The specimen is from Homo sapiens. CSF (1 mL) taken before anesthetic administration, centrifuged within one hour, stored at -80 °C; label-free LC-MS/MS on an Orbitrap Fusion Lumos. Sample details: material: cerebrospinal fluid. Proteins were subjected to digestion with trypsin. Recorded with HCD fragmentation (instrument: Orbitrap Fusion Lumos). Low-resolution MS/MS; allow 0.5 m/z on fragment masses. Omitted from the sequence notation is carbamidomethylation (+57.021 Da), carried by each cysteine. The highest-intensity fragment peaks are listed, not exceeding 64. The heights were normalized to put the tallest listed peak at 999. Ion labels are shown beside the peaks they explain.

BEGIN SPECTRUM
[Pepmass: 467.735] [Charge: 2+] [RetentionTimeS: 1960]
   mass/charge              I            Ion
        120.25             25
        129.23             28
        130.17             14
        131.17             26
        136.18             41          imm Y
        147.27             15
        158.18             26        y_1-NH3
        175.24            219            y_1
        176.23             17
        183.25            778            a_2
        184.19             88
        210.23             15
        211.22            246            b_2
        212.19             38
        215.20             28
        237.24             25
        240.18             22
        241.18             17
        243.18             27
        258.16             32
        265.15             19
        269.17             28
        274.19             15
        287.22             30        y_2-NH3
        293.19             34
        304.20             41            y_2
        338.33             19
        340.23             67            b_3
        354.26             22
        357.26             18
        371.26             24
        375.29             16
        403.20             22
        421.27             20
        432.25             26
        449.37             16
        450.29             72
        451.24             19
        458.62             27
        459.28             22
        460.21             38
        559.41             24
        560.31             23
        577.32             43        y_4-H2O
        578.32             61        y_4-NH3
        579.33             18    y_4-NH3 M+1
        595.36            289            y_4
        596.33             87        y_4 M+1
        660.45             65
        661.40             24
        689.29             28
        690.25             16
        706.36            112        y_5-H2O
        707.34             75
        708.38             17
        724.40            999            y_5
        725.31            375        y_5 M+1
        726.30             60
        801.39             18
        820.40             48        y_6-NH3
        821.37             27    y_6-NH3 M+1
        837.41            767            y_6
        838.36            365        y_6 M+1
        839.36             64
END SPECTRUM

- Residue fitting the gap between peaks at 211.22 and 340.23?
  It works out to 129.01, which fits glutamate (E) (residue mass 129.04).

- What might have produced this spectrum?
  PLEQYER
How sure: very high
Other contenders: nothing close

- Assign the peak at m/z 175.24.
  At m/z 175.24: y_1, corresponding to the last residue (R), charge 1+.

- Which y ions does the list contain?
  y1, y2, y4, y5 and y6.

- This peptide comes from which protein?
  Amyloid beta precursor like protein 1 (APLP1, P51693), residues 542 to 548.